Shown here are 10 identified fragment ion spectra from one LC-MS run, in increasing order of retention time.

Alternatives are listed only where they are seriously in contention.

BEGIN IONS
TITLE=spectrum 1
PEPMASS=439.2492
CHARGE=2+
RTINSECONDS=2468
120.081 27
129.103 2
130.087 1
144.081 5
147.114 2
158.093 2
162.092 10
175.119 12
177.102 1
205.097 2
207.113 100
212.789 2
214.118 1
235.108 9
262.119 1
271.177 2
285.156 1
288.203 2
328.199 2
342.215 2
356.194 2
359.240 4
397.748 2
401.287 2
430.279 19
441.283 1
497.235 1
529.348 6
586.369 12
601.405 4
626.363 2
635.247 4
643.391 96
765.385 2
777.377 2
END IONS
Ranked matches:
1. SFGGVAALR (99%)
Molecular formula: C39H64N12O11; Mass error: +2.4 ppm; Taxon: Brucella abortus
Fragment assignments: 120.08 [imm(F)]; 158.09 [y1-NH3]; 175.12 [y1]; 177.10 [internal FG-CO]; 205.10 [internal FG]; 207.11 [a2]; 214.12 [internal GGV]; 235.11 [b2]; 262.12 [internal FGG]; 271.18 [y2-NH3]; 285.16 [internal GGVA]; 288.20 [y2]; 342.22 [y3-NH3]; 359.24 [y3]; 430.28 [y4]; 529.35 [y5]; 586.37 [y6]; 626.36 [y7-NH3]; 643.39 [y7]

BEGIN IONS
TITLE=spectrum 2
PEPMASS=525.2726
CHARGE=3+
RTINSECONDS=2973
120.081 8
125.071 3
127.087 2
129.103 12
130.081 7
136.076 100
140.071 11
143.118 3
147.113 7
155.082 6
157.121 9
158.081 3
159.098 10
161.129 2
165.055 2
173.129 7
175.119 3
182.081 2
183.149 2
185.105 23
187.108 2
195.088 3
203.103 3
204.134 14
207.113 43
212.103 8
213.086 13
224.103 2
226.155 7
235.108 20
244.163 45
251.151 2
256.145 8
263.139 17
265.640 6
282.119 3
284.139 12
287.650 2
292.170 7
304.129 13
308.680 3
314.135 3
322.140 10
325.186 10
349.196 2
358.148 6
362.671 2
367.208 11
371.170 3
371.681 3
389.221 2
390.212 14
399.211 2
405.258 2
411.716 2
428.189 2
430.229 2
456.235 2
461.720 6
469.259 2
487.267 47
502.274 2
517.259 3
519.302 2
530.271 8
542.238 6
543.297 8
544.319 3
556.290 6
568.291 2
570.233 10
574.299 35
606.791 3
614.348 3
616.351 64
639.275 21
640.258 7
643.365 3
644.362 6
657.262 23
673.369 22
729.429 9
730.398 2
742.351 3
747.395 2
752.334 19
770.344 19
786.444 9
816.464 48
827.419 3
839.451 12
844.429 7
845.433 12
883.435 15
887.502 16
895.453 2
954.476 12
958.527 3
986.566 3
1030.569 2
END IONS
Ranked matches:
1. ETYGHSIIVSPWGK (99%)
Molecular formula: C73H108N18O21; Mass error: +1.5 ppm; Taxon: Brucella abortus
Fragment assignments: 129.10 [y1-H2O]; 136.08 [imm(Y)]; 147.11 [y1]; 187.11 [y2-NH3]; 203.10 [a2]; 204.13 [y2]; 213.09 [b2-H2O]; 282.12 [internal GHS]; 287.65 [y5(2+)]; 304.13 [internal TYG-H2O]; 322.14 [internal TYG]; 358.15 [internal YGH]; 371.17 [internal SPW]; 390.21 [y3]; 469.26 [y4-H2O]; 487.27 [y4]; 556.29 [y5-H2O]; 570.23 [b5-H2O]; 574.30 [y5]; 657.26 [b6-H2O]; 673.37 [y6]; 770.34 [b7-H2O]; 786.44 [y7]; 883.44 [b8-H2O]; 986.57 [y9]

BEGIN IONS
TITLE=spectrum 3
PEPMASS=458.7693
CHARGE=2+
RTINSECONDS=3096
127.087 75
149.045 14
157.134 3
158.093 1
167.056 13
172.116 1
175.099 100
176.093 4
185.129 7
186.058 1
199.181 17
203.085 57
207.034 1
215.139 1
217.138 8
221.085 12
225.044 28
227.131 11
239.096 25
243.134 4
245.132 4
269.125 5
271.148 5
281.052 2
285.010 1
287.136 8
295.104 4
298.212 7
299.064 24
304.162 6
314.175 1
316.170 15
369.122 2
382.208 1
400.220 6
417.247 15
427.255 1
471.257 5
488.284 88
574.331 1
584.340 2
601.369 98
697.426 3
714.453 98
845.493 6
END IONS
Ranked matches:
1. AMLLALER (99%)
Molecular formula: C40H73N11O11S; Mass error: +3.1 ppm; Taxon: Brucella abortus
Fragment assignments: 157.13 [internal LA-CO]; 158.09 [y1-NH3]; 185.13 [internal LA]; 203.09 [b2]; 215.14 [internal LE-CO]; 217.14 [internal ML-CO]; 243.13 [internal LE]; 245.13 [internal ML]; 287.14 [y2-NH3]; 298.21 [internal LLA]; 304.16 [y2]; 314.18 [internal ALE]; 316.17 [b3]; 400.22 [y3-NH3]; 417.25 [y3]; 427.26 [internal LALE]; 471.26 [y4-NH3]; 488.28 [y4]; 584.34 [y5-NH3]; 601.37 [y5]; 697.43 [y6-NH3]; 714.45 [y6]; 845.49 [y7]

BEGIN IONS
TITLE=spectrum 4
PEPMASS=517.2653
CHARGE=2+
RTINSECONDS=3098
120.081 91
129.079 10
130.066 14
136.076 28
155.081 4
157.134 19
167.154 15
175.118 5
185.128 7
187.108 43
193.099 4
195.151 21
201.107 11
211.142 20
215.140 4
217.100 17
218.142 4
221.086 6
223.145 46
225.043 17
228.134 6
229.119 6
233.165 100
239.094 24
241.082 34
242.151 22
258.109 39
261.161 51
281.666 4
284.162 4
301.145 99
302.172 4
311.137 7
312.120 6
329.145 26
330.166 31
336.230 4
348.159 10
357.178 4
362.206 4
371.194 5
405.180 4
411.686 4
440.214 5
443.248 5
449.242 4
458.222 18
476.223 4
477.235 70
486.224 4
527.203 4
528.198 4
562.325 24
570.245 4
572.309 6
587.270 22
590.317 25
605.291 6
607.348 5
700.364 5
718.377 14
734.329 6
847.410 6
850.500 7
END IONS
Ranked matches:
1. FITDIQEAP (99%)
Molecular formula: C47H72N10O16; Mass error: +3.2 ppm; Taxon: Brucella abortus
Fragment assignments: 120.08 [imm(F)]; 187.11 [y2]; 233.17 [a2]; 261.16 [b2]; 311.14 [internal QEA-H2O]; 329.15 [internal QEA]; 330.17 [internal ITD]; 357.18 [internal DIQ]; 362.21 [b3]; 371.19 [internal IQE]; 443.25 [internal ITDI]; 449.24 [a4]; 458.22 [internal TDIQ]; 477.24 [b4]; 562.33 [a5]; 572.31 [b5-H2O]; 590.32 [b5]; 700.36 [b6-H2O]; 718.38 [b6]; 847.41 [b7]

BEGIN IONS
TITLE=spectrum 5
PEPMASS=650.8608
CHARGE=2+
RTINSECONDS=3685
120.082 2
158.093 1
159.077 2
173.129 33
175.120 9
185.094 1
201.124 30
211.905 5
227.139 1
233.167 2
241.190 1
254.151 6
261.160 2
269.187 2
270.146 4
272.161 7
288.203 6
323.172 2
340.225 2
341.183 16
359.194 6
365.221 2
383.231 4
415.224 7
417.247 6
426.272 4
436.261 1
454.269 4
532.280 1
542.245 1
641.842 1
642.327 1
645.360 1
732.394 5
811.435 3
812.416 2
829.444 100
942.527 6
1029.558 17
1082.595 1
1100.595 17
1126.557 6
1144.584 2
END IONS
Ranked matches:
1. SLASLPSLDELR (99%)
Molecular formula: C56H97N15O20; Mass error: +2.8 ppm; Taxon: Brucella abortus
Fragment assignments: 158.09 [y1-NH3]; 159.08 [internal AS]; 173.13 [a2]; 175.12 [y1]; 185.09 [internal PS]; 201.12 [b2]; 254.15 [b3-H2O]; 272.16 [b3]; 288.20 [y2]; 341.18 [b4-H2O]; 359.19 [b4]; 415.22 [y7(2+)]; 417.25 [y3]; 454.27 [b5-H2O]; 532.28 [y4]; 542.25 [internal PSLDE]; 645.36 [y5]; 732.39 [y6]; 811.44 [y7-H2O]; 812.42 [y7-NH3]; 829.44 [y7]; 942.53 [y8]; 1029.56 [y9]; 1082.60 [y10-H2O]; 1100.60 [y10]

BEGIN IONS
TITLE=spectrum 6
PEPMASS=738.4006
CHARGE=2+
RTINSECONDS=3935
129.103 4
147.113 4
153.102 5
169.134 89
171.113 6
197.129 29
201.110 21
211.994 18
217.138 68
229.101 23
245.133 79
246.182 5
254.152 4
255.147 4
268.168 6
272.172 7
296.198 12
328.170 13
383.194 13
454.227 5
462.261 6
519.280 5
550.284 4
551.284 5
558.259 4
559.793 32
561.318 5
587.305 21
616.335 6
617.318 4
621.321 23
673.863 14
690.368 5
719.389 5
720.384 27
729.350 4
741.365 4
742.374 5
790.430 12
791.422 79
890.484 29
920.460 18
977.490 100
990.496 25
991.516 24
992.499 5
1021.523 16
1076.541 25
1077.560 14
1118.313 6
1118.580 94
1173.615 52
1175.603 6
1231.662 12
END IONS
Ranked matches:
1. LMLPMVTEVSEVK (99%)
Molecular formula: C65H114N14O20S2; Mass error: +6.2 ppm; Taxon: Brucella abortus
Fragment assignments: 129.10 [y1-H2O]; 147.11 [y1]; 217.14 [a2]; 229.10 [internal PM]; 245.13 [b2]; 246.18 [y2]; 328.17 [internal PMV]; 462.26 [y4]; 551.28 [y10-NH3(2+)]; 558.26 [internal PMVTE]; 559.79 [y10(2+)]; 616.34 [y11(2+)]; 690.37 [y6]; 791.42 [y7]; 890.48 [y8]; 1021.52 [y9]; 1118.58 [y10]; 1231.66 [y11]
Another precursor seems to contribute: IGMPVGEAVAFMPR (2+, m/z 737.88): 171.11 [b2]; 272.17 [y2]; 550.28 [y4]; 621.32 [y5]; 720.38 [y6]; 977.49 [y9]; 1173.62 [y11]

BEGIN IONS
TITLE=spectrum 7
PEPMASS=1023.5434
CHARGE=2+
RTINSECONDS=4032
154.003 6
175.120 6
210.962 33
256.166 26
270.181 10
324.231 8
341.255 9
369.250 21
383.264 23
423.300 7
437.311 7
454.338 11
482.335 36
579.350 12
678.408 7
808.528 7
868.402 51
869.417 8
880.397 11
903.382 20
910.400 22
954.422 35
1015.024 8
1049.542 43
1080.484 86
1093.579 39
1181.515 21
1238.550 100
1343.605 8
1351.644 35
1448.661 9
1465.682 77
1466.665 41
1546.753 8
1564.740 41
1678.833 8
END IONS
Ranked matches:
1. VGVLLVNLGTPDGTSYGPMR (99%)
Molecular formula: C90H148N24O28S; Mass error: +5.2 ppm; Taxon: Brucella abortus
Fragment assignments: 175.12 [y1]; 256.17 [b3]; 270.18 [internal GVL]; 341.26 [a4]; 369.25 [b4]; 383.26 [internal GVLL]; 454.34 [a5]; 482.34 [b5]; 678.41 [b7-NH3]; 808.53 [b8]; 868.40 [y8]; 1015.02 [p-NH3(2+)]; 1080.48 [y10]; 1181.52 [y11]; 1238.55 [y12]; 1351.64 [y13]; 1448.66 [y14-NH3]; 1465.68 [y14]; 1546.75 [y15-H2O]; 1564.74 [y15]

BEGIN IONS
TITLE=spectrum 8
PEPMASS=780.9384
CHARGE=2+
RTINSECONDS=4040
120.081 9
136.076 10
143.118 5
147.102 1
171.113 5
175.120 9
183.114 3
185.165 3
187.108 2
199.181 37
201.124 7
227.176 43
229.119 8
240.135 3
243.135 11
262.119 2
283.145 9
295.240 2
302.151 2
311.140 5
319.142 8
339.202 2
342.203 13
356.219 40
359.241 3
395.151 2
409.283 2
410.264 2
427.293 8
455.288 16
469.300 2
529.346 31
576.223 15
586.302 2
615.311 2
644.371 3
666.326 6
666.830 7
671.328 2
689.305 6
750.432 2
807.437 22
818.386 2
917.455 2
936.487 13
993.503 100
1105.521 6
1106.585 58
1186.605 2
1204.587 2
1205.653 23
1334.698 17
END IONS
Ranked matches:
1. LLEVIGEYDGLAIR (99%)
Molecular formula: C71H117N17O22; Mass error: +4.1 ppm; Taxon: Brucella abortus
Fragment assignments: 136.08 [imm(Y)]; 143.12 [internal IG-CO]; 171.11 [internal IG]; 175.12 [y1]; 199.18 [a2]; 201.12 [internal EV-CO]; 227.18 [b2]; 229.12 [internal EV]; 243.14 [internal LE]; 342.20 [internal LEV]; 356.22 [b3]; 359.24 [y3]; 427.29 [a4]; 455.29 [b4]; 529.35 [y5]; 644.37 [y6]; 807.44 [y7]; 936.49 [y8]; 993.50 [y9]; 1106.59 [y10]; 1205.65 [y11]; 1334.70 [y12]

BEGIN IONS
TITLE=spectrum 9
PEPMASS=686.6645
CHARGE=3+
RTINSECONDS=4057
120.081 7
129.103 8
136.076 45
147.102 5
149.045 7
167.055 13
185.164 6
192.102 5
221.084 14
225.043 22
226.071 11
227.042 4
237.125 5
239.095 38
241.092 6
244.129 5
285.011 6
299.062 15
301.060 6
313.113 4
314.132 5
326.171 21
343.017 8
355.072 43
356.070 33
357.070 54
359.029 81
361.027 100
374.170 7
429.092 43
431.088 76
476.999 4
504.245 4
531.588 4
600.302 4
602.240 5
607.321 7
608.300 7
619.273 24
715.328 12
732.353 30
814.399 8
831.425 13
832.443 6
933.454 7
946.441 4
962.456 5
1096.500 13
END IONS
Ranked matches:
1. YTTELPLDYMVLDKENN (90%)
Molecular formula: C91H140N20O32S; Mass error: +2.6 ppm; Taxon: Brucella abortus
Fragment assignments: 136.08 [imm(Y)]; 237.13 [a2]; 326.17 [internal PLD]; 504.25 [y4]; 602.24 [y5-NH3]; 608.30 [b5]; 619.27 [y5]; 715.33 [y6-NH3]; 732.35 [y6]; 814.40 [y7-NH3]; 831.43 [y7]; 933.45 [b8]; 962.46 [y8]; 1096.50 [b9]

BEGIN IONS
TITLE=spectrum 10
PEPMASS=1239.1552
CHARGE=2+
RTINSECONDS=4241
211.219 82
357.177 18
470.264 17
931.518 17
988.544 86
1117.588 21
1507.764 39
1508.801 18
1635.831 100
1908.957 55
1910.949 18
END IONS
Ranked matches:
1. VGDIALSSVGAYQVEGPGIQLFEK (90%)
Molecular formula: C112H177N27O36; Mass error: +4.4 ppm; Taxon: Brucella abortus
Fragment assignments: 357.18 [internal QVE]; 931.52 [y8]; 988.54 [y9]; 1117.59 [y10]; 1507.76 [y13]; 1635.83 [y15]; 1908.96 [y18]

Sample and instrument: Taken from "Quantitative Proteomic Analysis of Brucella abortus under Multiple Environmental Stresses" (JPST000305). Material from Brucella abortus was analysed. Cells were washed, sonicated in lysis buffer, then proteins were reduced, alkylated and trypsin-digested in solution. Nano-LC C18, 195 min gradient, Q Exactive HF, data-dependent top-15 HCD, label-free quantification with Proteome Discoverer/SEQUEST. Proteins were subjected to digestion with trypsin.